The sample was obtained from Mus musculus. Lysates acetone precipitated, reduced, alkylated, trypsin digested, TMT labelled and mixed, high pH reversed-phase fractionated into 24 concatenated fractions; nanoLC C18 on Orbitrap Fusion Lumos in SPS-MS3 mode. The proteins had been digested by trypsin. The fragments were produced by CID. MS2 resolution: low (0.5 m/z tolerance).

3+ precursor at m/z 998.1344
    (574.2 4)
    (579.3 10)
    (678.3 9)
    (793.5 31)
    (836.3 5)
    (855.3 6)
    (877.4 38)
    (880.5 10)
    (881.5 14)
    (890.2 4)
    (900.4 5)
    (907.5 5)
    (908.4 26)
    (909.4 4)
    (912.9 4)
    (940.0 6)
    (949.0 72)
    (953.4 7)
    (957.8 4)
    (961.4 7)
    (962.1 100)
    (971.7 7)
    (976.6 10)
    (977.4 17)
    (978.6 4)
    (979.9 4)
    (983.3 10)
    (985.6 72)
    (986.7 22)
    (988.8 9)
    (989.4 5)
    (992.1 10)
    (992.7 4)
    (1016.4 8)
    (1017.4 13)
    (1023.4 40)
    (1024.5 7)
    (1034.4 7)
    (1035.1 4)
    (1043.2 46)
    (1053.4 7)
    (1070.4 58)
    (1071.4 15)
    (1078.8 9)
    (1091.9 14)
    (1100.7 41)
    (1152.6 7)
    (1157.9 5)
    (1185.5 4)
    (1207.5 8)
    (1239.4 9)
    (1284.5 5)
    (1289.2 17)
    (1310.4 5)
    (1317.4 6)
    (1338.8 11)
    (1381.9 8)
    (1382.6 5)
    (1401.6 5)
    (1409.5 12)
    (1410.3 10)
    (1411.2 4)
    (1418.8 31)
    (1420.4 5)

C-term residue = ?
R (arginine).

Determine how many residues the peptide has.
Residues: 25.

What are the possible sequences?
1. [TMT6plex]-SVYVDDDSEAAGNRVDYAFNTNANR (99%)

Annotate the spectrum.
579.3 (b3); 678.3 (b4); 793.5 (b5); 836.3 (y7); 877.4 (y16++); 880.5 (a6); 907.5 (y8); 908.4 (b6); 909.4 (b6 isotope); 962.1 (b16++); 976.6 (y18-H2O++); 985.6 (y18++); 992.1 (prec-H2O+++); 1023.4 (b7); 1024.5 (b7 isotope); 1043.2 (y19++); 1053.4 (y9-NH3); 1070.4 (y9); 1071.4 (y9 isotope); 1078.8 (b18++); 1091.9 (y20-NH3++ or y20-H2O++); 1100.7 (y20++); 1152.6 (b19++); 1157.9 (y21++); 1185.5 (y10); 1207.5 (y22++); 1239.4 (b9); 1284.5 (y11); 1289.2 (y23++); 1310.4 (b10); 1338.8 (y24++); 1409.5 (b24++)

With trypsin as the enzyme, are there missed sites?
Yes, 1; the enzyme did not cut after R14.

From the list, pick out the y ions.
y7, y8, y9, y10, y11, y16, y18, y19, y20, y21, y22, y23 and y24.

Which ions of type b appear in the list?
b3, b4, b5, b6, b7, b9, b10, b16, b18, b19 and b24.

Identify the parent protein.
Adhesion G protein-coupled receptor L1 (Adgrl1, Q80TR1), residues 325 to 349.